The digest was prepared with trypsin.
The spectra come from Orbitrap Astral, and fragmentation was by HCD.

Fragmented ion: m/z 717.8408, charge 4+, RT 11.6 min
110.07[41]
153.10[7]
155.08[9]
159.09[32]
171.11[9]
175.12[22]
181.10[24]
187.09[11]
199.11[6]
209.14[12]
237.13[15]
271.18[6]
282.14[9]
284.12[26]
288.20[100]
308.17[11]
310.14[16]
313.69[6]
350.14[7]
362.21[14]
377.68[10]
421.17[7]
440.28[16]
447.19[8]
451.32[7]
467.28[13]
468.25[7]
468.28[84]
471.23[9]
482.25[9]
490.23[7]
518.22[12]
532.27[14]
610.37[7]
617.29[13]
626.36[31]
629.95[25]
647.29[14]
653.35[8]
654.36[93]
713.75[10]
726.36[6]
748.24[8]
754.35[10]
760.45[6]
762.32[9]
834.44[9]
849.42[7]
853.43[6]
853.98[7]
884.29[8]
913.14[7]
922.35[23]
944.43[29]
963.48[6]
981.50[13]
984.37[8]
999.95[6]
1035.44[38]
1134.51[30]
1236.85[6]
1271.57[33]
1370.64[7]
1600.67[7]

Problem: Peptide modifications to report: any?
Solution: Affirmative: a TMTpro tag on the N-terminus and carbamidomethylation on C15.

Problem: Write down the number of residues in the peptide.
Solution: The peptide has 21 residues.

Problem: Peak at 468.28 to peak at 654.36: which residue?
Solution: Delta = 186.08; match: tryptophan (W) (residue mass 186.08).

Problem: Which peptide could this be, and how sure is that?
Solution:
  [TMTpro]-YWPTEPGEYAVHVIC[Carbamidomethyl]DDEDIR (confident, 99%)

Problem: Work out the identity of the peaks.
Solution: [(110.07, "imm(H)"), (155.08, "PG internal"), (159.09, "imm(W)"), (171.11, "AV internal"), (175.12, "y1"), (181.10, "PT-H2O internal"), (199.11, "PT internal"), (209.14, "VH-CO internal"), (237.13, "VH internal"), (271.18, "y2-NH3"), (284.12, "EPG internal"), (288.20, "y2"), (421.17, "GEYA internal"), (440.28, "a1"), (447.19, "PGEY internal"), (468.28, "b1"), (471.23, "YAVH internal"), (518.22, "y8(2+)"), (532.27, "y4"), (617.29, "PGEYAV internal"), (626.36, "a2"), (629.95, "y16(3+)"), (647.29, "y5"), (654.36, "b2"), (762.32, "y6"), (834.44, "b4-H2O"), (922.35, "y7"), (944.43, "y16(2+)"), (963.48, "b5-H2O"), (981.50, "b5"), (999.95, "y17-H2O(2+)"), (1035.44, "y8"), (1134.51, "y9"), (1271.57, "y10"), (1370.64, "y11")]

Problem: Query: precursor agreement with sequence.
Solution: That is an error of -2.0 ppm, since the calculated m/z is 717.8422.

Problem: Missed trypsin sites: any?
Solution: No.

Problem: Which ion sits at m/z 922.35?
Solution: The signal at m/z 922.35 corresponds to y7, namely the last 7 residues (CDDEDIR), charge 1+.

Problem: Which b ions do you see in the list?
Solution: b1, b2 and b5.